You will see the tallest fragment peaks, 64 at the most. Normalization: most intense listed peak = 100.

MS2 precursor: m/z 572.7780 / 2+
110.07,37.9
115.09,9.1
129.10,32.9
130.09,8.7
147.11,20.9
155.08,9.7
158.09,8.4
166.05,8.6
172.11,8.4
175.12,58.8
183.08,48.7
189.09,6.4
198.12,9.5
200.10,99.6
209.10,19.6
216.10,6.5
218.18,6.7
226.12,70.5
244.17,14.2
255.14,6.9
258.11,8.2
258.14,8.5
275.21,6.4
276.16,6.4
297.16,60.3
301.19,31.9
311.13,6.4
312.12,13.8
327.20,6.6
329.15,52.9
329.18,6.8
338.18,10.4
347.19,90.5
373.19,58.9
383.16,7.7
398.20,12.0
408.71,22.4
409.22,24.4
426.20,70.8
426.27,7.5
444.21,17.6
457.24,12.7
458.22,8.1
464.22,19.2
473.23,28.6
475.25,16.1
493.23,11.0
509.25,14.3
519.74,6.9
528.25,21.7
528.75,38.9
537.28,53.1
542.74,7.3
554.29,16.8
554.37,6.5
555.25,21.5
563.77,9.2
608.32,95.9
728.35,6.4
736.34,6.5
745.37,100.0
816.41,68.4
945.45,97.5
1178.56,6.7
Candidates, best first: {"AQEAHAQAYR": "firm"}
Modifications: none; Elemental formula: C48H73N17O16; Bond coverage: 8 of 9; Organism: Phaffia rhodozyma; Precursor neutral mass: 1143.541 Da; Order not fixed by the main ion series: A1-Q2
Fragment ions: 110.07 (H immonium), 158.09 (y1-17), 172.11 (a2), 175.12 (y1), 183.08 (b2-17), 200.10 (b2), 209.10 (int AH), 258.11 (int QE), 311.13 (b3-18), 312.12 (b3-17), 329.15 (b3), 338.18 (y2), 373.19 (y6^2), 383.16 (b4-17), 408.71 (y7^2), 409.22 (y3), 464.22 (y8-18^2), 473.23 (y8^2), 528.25 (y9-18^2), 528.75 (y9-17^2), 537.28 (y4), 563.77 (precursor-18^2), 608.32 (y5), 728.35 (y6-17), 736.34 (b7), 745.37 (y6), 816.41 (y7), 945.45 (y8)

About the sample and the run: Taxon: Phaffia rhodozyma. Conditions of this sample: strain: CBS 6938; material: cells; time: 12 h culture; extract: K-ε-GG ubiquitin remnant peptide enrichment. Peptides were generated by digestion with trypsin. Fragmentation: HCD; instrument: Q Exactive HF-X.